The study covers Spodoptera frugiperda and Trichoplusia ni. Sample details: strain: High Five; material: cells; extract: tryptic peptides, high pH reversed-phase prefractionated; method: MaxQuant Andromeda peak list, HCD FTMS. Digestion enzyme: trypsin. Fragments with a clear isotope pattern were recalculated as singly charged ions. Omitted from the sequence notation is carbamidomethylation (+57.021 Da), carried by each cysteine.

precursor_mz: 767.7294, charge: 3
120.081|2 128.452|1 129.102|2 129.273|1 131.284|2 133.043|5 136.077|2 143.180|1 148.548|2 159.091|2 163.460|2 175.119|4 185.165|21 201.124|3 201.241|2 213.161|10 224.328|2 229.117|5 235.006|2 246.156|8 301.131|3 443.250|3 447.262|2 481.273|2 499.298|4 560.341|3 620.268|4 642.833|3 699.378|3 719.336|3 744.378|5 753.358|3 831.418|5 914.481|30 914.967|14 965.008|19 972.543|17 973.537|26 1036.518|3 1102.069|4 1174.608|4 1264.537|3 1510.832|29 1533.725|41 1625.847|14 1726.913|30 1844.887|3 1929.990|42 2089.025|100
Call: VLCTTTDILTSPERLPEEAR
Estimated probability: 99%
Not ruled out: nothing close
PTMs: only the fixed ones; Theoretical neutral mass: 2300.1682 Da; Share of listed intensity explained: 58%; Protein: Carbohydrate-responsive element-binding protein isoform X1 (LOC113504462, A0A7E5WPB5); Observed mass: 2300.166 Da; Residues the ladder does not order: V1-L2, T10-E18
Ion assignments:
m/z 2089.025: y18
m/z 1726.913: y15
m/z 914.481: y16++
m/z 1510.832: y13
m/z 185.165: a2
m/z 965.008: y17++
m/z 1625.847: y14
m/z 213.161: b2
m/z 246.156: y2
m/z 229.117: internal DI
m/z 133.043: imm. C(cam)
m/z 175.119: y1
m/z 699.378: y12++
m/z 642.833: y11++
m/z 1036.518: y18-NH3++
m/z 201.124: internal DI-CO
m/z 443.250: internal TDIL